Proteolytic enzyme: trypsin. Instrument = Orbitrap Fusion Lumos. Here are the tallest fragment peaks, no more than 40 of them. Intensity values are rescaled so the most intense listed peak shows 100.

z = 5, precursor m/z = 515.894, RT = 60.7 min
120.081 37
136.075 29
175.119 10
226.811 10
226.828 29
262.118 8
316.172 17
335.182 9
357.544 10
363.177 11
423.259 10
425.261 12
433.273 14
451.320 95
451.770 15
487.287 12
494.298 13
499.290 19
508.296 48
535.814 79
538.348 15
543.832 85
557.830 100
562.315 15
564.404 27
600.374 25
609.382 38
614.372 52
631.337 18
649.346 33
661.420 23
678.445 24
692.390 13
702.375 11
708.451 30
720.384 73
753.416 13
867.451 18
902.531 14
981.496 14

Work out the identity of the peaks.
y1 175.119 | y3 425.261 | y4 538.348 | y5 609.382 | y6 708.451 | y7^2+ 423.259 | y8 902.531 | y8^2+ 451.770 | y9^2+ 487.287 | y10^2+ 535.814 | y10^3+ 357.544 | b7^2+ 508.296 | b8^2+ 557.830 | b9^2+ 614.372 | b11^2+ 753.416 | b7-H2O^2+ 499.290 | internal PAGH 363.177 | imm. Y 136.075

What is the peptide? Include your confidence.
[TMTpro]-EGIRPGTVIYDPAGHVAIIHR (confidence 99%)
Probable co-eluting peptide: [TMTpro]-QESAFNLK[TMTpro]/3 at m/z 515.64, with y1 451.320 | b2 562.315 | y2 564.404 | b3 649.346 | y3 678.445 | b4 720.384 | b5 867.451 | b6 981.496